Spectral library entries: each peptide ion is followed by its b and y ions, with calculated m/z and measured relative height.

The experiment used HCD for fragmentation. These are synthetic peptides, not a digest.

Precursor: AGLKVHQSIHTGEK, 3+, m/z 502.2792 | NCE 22
129.066 [8%] b2,
147.113 [45%] y1,
242.150 [7%] b3,
286.145 [10%] y5++,
303.690 [19%] b6++,
333.177 [9%] y3,
367.719 [92%] b7++,
370.245 [8%] b4,
386.203 [12%] y7++,
411.235 [47%] b8++,
434.225 [23%] y4,
450.233 [73%] y8++,
467.777 [22%] b9++,
518.762 [29%] y9++,
536.307 [25%] b10++,
568.296 [51%] y10++,
571.283 [56%] y5,
586.830 [9%] b11++,
606.372 [78%] b6,
632.344 [46%] y11++,
679.862 [100%] b13++,
684.367 [22%] y6,
688.886 [52%] y12++,
717.397 [39%] y13++,
771.400 [70%] y7,
899.458 [15%] y8

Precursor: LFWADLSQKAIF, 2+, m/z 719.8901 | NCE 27
166.086 [42%] y1,
261.160 [54%] b2,
279.170 [31%] y2,
350.207 [1%] y3,
447.239 [30%] b3,
478.302 [13%] y4,
518.276 [19%] b4,
545.290 [50%] b9++,
580.809 [39%] b10++,
589.814 [11%] y10++,
606.361 [7%] y5,
633.303 [16%] b5,
637.351 [2%] b11++,
663.348 [1%] y11++,
693.393 [22%] y6,
746.387 [24%] b6,
806.477 [12%] y7,
833.419 [5%] b7,
921.504 [24%] y8,
961.478 [14%] b8,
992.541 [28%] y9,
1089.573 [12%] b9,
1160.610 [100%] b10,
1178.620 [26%] y10,
1273.694 [17%] b11,
1325.689 [2%] y11

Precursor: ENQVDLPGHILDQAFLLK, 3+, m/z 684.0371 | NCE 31
147.113 [28%] y1,
187.144 [5%] y3++,
244.093 [6%] b2,
260.197 [16%] y2,
296.197 [5%] y5++,
372.151 [16%] b3,
373.281 [12%] y3,
520.349 [6%] y4,
599.353 [19%] y10++,
627.864 [6%] y11++,
676.390 [100%] y12++,
719.445 [12%] y6,
732.932 [15%] y13++,
790.446 [26%] y14++,
834.472 [13%] y7,
839.980 [24%] y15++,
904.009 [4%] y16++,
947.556 [29%] y8,
1060.640 [15%] y9

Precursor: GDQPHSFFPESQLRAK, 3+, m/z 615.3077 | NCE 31
147.113 [4%] y1,
173.056 [15%] b2,
218.150 [2%] y2,
301.114 [12%] b3,
308.200 [1%] y5++,
351.716 [22%] y6++,
374.251 [10%] y3,
385.167 [1%] b7++,
398.167 [4%] b4,
458.701 [5%] b8++,
464.764 [84%] y8++,
487.335 [26%] y4,
507.227 [13%] b9++,
535.226 [7%] b5,
538.298 [11%] y9++,
571.749 [1%] b10++,
611.833 [1%] y10++,
615.394 [18%] y5,
622.258 [7%] b6,
655.349 [11%] y11++,
702.426 [100%] y6,
723.878 [27%] y12++,
769.326 [25%] b7,
772.404 [57%] y13++,
813.887 [3%] b14++,
831.468 [44%] y7,
849.405 [2%] b15++,
916.395 [72%] b8,
928.521 [85%] y8,
1075.589 [7%] y9,
1142.490 [6%] b10,
1222.658 [5%] y10,
1309.690 [10%] y11

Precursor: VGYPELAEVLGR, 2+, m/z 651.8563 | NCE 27
157.097 [2%] b2,
175.119 [1%] y1,
232.140 [4%] y2,
320.160 [7%] b3,
345.224 [3%] y3,
417.213 [1%] b4,
443.753 [1%] y8++,
444.293 [4%] y4,
492.280 [100%] y9++,
546.256 [1%] b5,
573.336 [7%] y5,
573.811 [19%] y10++,
602.322 [1%] y11++,
644.373 [15%] y6,
659.340 [2%] b6,
730.377 [1%] b7,
757.457 [12%] y7,
859.420 [1%] b8,
886.499 [7%] y8,
958.488 [1%] b9,
983.552 [42%] y9,
1071.572 [1%] b10,
1146.615 [1%] y10,
1203.637 [3%] y11

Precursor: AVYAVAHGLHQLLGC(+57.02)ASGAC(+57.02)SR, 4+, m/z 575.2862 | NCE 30
171.113 [21%] b2,
175.119 [8%] y1,
211.594 [2%] y3++,
247.113 [2%] y4++,
262.151 [4%] y2,
275.624 [3%] y5++,
319.140 [7%] y6++,
334.176 [13%] b3,
405.213 [8%] b4,
422.182 [29%] y3,
493.219 [21%] y4,
510.275 [3%] b10++,
550.240 [85%] y5,
574.304 [32%] b11++,
575.319 [100%] b6,
630.846 [42%] b12++,
637.272 [66%] y6,
687.388 [17%] b13++,
708.309 [20%] y7,
712.378 [6%] b7,
715.899 [27%] b14++,
795.914 [15%] b15++,
831.433 [8%] b16++,
882.483 [4%] b9,
925.361 [8%] y9,
1019.542 [3%] b10

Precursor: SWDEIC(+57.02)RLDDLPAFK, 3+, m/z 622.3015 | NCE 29
147.113 [2%] y1,
274.119 [23%] b2,
294.181 [4%] y2,
365.218 [1%] y3,
389.146 [4%] b3,
462.271 [8%] y4,
474.206 [1%] b7++,
518.188 [1%] b4,
537.801 [2%] y9++,
575.355 [9%] y5,
617.816 [9%] y10++,
645.775 [1%] b10++,
674.358 [10%] y11++,
690.382 [2%] y6,
738.879 [18%] y12++,
796.393 [100%] y13++,
805.409 [2%] y7,
889.433 [3%] y14++,
918.493 [1%] y8,
1290.542 [1%] b10

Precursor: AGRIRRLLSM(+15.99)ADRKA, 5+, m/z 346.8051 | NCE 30
187.629 [53%] y3++,
218.150 [8%] y2,
237.489 [16%] b6+++,
245.143 [7%] y4++,
275.184 [5%] b7+++,
277.680 [5%] b5++,
280.661 [13%] y5++,
312.879 [15%] b8+++,
341.889 [100%] b9+++,
355.730 [7%] b6++,
374.251 [17%] y3,
390.901 [9%] b10+++,
452.922 [10%] b12+++,
468.814 [9%] b8++,
489.278 [32%] y4,
512.330 [6%] b9++,
554.352 [9%] b5,
560.315 [21%] y5

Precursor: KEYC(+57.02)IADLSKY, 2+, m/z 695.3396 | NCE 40
182.081 [22%] y1,
258.145 [38%] b2,
310.176 [100%] y2,
347.665 [2%] b5++,
383.184 [1%] b6++,
397.208 [33%] y3,
421.208 [31%] b3,
510.292 [14%] y4,
581.239 [28%] b4,
625.319 [9%] y5,
631.292 [1%] y10++,
694.323 [23%] b5,
696.356 [9%] y6,
765.360 [14%] b6,
809.440 [4%] y7,
880.387 [40%] b7,
969.471 [5%] y8,
993.471 [6%] b8,
1080.503 [3%] b9,
1132.534 [4%] y9

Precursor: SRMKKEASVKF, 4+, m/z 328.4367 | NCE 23
166.086 [41%] y1,
277.822 [53%] b7+++,
294.181 [100%] y2,
306.832 [38%] b8+++,
380.710 [43%] b6++,
382.553 [53%] b10+++,
393.250 [44%] y3,
416.229 [47%] b7++,
459.745 [58%] b8++,
480.282 [50%] y4,
509.279 [100%] b9++

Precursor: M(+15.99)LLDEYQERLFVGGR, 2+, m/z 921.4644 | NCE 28
175.119 [8%] y1,
261.127 [8%] b2,
289.162 [10%] y3,
374.211 [6%] b3,
612.828 [17%] y10++,
648.383 [9%] y6,
677.349 [100%] y11++,
734.863 [4%] y12++,
804.484 [7%] y7

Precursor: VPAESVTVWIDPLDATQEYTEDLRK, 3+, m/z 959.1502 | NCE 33
147.113 [7%] y1,
197.128 [8%] b2,
268.166 [8%] b3,
303.214 [9%] y2,
397.208 [16%] b4,
416.298 [37%] y3,
484.240 [9%] b5,
531.325 [16%] y4,
641.817 [7%] y10++,
660.367 [14%] y5,
677.336 [7%] y11++,
734.849 [6%] y12++,
761.415 [22%] y6,
783.425 [6%] b8,
839.918 [100%] y14++,
897.431 [31%] y15++,
924.479 [30%] y7,
953.973 [24%] y16++,
969.504 [17%] b9,
1047.013 [39%] y17++,
1096.547 [16%] y18++,
1147.071 [10%] y19++,
1181.580 [20%] y9,
1240.121 [6%] y21++,
1282.627 [19%] y10,
1353.664 [30%] y11,
1468.691 [15%] y12,
1581.776 [7%] y13,
1678.828 [36%] y14,
1793.855 [14%] y15,
1906.939 [9%] y16

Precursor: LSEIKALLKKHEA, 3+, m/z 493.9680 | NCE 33
201.123 [12%] b2,
219.098 [2%] y2,
306.677 [1%] y5++,
330.166 [6%] b3,
356.156 [21%] y3,
363.219 [2%] y6++,
419.761 [1%] y7++,
443.250 [1%] b4,
455.279 [5%] y8++,
484.251 [10%] y4,
519.327 [21%] y9++,
562.874 [1%] b10++,
571.345 [1%] b5,
575.869 [25%] y10++,
612.346 [11%] y5,
640.390 [30%] y11++,
642.382 [7%] b6,
683.906 [100%] y12++,
725.430 [8%] y6,
755.466 [5%] b7,
838.515 [8%] y7,
868.550 [1%] b8,
909.552 [12%] y8,
996.645 [1%] b9,
1037.647 [4%] y9,
1150.731 [1%] y10

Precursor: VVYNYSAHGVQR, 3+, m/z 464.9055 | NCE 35
175.119 [60%] y1,
199.144 [36%] b2,
298.667 [38%] y5++,
303.178 [14%] y2,
334.185 [16%] y6++,
377.701 [30%] y7++,
402.246 [11%] y3,
459.267 [62%] y4,
516.255 [59%] y9++,
596.326 [74%] y5,
597.786 [54%] y10++,
639.314 [6%] b5,
647.320 [15%] y11++,
667.363 [55%] y6,
754.395 [100%] y7,
917.459 [56%] y8,
1031.502 [19%] y9